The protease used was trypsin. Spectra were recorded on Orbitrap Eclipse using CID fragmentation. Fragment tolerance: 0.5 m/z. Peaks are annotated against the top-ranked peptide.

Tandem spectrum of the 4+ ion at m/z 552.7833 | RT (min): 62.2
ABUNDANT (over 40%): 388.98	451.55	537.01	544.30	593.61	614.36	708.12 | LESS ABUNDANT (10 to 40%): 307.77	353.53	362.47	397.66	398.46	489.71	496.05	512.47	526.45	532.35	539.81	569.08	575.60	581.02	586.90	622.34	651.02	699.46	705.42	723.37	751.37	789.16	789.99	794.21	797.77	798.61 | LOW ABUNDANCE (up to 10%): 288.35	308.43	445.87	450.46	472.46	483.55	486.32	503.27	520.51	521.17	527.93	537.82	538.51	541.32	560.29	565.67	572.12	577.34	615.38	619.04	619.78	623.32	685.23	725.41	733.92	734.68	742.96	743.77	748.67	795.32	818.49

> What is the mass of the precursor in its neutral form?
2207.104 Da, the result of (m/z minus 1.00728) times 4.

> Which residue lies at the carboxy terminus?
K (lysine).

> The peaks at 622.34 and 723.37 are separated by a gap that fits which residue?
The two peaks differ by 101.03; this matches threonine (T), residue mass 101.05.

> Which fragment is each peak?
451.55 = y1 | 708.12 = y9(2+) | 593.61 = y7(2+) | 537.01 = y6(2+) | 614.36 = y2 | 512.47 = b7(2+) | 569.08 = b8(2+) | 651.02 = y8(2+) | 307.77 = y2(2+) | 622.34 = b3 | 797.77 = b12(2+) | 723.37 = b4 | 794.21 = y11(2+) or b5 | 705.42 = b4-18 | 503.27 = b7-18(2+) | 615.38 = y2 M+1 | 733.92 = b11(2+) | 623.32 = b3 M+1

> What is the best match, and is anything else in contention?
(tmtpro)-MDATANDITNDQYK(tmtpro)
Conf.: very high

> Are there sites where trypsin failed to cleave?
Zero missed sites.

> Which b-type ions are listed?
b3, b4, b7, b8, b11 and b12.